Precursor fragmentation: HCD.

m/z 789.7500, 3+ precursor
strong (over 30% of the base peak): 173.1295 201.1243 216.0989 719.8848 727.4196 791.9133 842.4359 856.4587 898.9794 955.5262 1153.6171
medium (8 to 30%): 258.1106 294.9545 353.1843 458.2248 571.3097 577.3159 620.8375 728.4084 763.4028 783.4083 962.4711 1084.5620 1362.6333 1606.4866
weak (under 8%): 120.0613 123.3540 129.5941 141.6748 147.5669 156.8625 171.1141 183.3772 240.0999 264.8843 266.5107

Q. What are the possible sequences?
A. TVEQLLTGSPTSPTVEPEKPTR [0.90]

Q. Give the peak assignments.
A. 727.4196 y6; 856.4587 y7; 955.5262 y8; 1153.6171 y10; 577.3159 y10^2; 620.8375 y11^2; 719.8848 y13^2; 763.4028 y14^2; 791.9133 y15^2; 842.4359 y16^2; 898.9794 y17^2; 201.1243 b2; 458.2248 b4; 571.3097 b5; 783.4083 y15-NH3^2; 173.1295 a2; 240.0999 internal-EQ-H2O; 258.1106 internal-EQ

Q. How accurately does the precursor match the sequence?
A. The theoretical value, m/z 789.7516, yields a relative error of -2.0 ppm.

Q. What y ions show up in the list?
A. y6, y7, y8, y10, y11, y13, y14, y15, y16 and y17.

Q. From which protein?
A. (E3-independent) E2 ubiquitin-conjugating enzyme (UBE2O, Q9C0C9), residues 828 to 849.

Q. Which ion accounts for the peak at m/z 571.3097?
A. You are looking at b5 at m/z 571.3097, which corresponds to the first 5 residues (TVEQL), charge 1+.